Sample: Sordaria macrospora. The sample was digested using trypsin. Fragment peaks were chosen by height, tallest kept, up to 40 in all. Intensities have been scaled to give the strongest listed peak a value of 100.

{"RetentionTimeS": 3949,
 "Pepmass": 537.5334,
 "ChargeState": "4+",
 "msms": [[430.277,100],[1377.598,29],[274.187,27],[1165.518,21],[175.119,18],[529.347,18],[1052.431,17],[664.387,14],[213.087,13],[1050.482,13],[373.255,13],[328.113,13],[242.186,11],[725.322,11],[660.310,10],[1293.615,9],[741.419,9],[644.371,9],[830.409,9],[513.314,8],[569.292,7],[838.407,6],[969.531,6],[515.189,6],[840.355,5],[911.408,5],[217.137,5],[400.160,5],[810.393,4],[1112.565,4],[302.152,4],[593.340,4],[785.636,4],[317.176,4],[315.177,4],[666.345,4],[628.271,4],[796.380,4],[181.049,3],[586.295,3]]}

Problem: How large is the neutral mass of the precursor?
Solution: That works out to 2146.104 Da: (m/z − 1.00728) × 4.

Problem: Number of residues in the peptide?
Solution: Length: 19 residues.

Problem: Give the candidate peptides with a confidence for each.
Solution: LKPDDPIDFHDLPDVGVVR (near certain, 99%)

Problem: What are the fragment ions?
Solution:
430.277	y4
274.187	y2
175.119	y1
529.347	y5
213.087	PD internal
373.255	y3
328.113	PDD internal
242.186	b2
725.322	PIDFHD internal
1293.615	b11
741.419	y7
644.371	y6
569.292	b5
969.531	y9
515.189	DFHD internal
400.160	DFH internal
666.345	b6